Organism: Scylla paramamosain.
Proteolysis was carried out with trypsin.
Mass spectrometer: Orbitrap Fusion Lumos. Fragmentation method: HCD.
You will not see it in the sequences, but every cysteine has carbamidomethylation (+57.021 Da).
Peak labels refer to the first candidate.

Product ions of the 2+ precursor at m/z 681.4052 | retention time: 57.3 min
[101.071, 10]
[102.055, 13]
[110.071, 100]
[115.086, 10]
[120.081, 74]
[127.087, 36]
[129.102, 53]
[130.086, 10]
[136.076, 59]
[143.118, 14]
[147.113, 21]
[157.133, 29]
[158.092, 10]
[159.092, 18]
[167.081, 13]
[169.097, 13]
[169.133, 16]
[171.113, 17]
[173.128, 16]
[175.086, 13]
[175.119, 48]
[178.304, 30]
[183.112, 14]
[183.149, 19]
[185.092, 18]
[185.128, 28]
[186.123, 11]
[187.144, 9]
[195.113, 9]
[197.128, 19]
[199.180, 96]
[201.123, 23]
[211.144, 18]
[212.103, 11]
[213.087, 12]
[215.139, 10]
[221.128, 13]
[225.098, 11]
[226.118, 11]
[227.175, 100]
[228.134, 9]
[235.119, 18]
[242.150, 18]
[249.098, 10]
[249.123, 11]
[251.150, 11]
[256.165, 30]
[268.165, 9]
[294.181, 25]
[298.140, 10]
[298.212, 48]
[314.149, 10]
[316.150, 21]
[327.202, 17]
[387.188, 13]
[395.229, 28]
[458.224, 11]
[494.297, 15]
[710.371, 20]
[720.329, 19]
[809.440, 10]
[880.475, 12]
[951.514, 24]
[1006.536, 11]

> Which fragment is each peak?
* 147.113 = y_1
* 294.181 = y_2
* 395.229 = y_3
* 494.297 = y_4
* 710.371 = y_6
* 809.440 = y_7
* 880.475 = y_8
* 951.514 = y_9
* 227.175 = b_2
* 298.212 = b_3
* 129.102 = y_1-H2O
* 130.086 = y_1-NH3
* 199.180 = a_2
* 242.150 = internal-AAV
* 256.165 = internal-AIA
* 298.140 = internal-VTD-H2O
* 316.150 = internal-VTD
* 327.202 = internal-AIAA
* 387.188 = internal-AVTD
* 120.081 = imm(F)

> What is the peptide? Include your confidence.
LLAIAAVTDVTFK - 99%

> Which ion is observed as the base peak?
m/z 227.175 is identified as b_2, representing the first 2 residues (LL), charge 1+.

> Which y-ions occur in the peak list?
y1, y2, y3, y4, y6, y7, y8 and y9.

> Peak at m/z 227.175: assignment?
m/z 227.175 corresponds to b_2, i.e. the first 2 residues (LL), charge 1+.

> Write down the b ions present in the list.
b2 and b3.